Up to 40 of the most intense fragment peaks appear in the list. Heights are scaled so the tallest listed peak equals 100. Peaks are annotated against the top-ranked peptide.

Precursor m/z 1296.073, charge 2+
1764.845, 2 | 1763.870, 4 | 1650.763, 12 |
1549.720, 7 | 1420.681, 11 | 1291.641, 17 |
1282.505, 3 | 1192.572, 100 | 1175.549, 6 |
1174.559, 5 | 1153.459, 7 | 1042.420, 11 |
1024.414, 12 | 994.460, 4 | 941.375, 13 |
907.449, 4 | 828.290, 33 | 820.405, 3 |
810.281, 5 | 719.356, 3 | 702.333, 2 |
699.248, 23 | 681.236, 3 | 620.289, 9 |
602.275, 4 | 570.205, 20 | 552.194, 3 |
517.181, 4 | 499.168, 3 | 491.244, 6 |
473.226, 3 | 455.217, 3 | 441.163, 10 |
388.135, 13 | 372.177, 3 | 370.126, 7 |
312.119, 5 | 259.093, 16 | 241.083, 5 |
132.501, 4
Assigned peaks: int EE-H2O at 241.083, int EE at 259.093, b3 at 312.119, int EEE-H2O at 370.126, int EEL at 372.177, int EEE at 388.135, b4 at 441.163, int EEVP at 455.217, int EELT at 473.226, y4 at 491.244, int EEEE at 517.181, b5-H2O at 552.194, b5 at 570.205, y5-H2O at 602.275, y5 at 620.289, b6-H2O at 681.236, b6 at 699.248, y6-NH3 at 702.333, y6 at 719.356, b7-H2O at 810.281, y7 at 820.405, b7 at 828.290, y8 at 907.449, b8 at 941.375, y9 at 994.460, b9-H2O at 1024.414, b9 at 1042.420, b10-H2O at 1153.459, y11-H2O at 1174.559, y11-NH3 at 1175.549, y11 at 1192.572, b11-H2O at 1282.505, y12 at 1291.641, y13 at 1420.681, y14 at 1549.720, y15 at 1650.763, y16 at 1763.870
Putative IDs:
1. [Gln->pyro-Glu]-QAEEEEELTEEVPTSSTVENTEK	99%
Elemental formula: C106H167N25O50; Monoisotopic mass: 2590.1294 Da; Explained intensity: 98%; Bonds covered: 16 of 22; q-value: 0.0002; From protein: Nucleolar protein 58 (NOP58, A0A8V1A6A3); Protein positions: 496-518; Organism: Gallus gallus; Observed mass: 2590.131 Da

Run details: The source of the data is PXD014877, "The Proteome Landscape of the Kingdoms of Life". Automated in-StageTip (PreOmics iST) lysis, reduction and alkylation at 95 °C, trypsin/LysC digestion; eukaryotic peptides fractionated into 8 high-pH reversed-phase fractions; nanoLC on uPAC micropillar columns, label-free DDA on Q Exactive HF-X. Experimental condition: organism: Gallus gallus; fraction: high-pH fraction 7. Protease for the digest: trypsin. The technique used to fragment the peptides was HCD.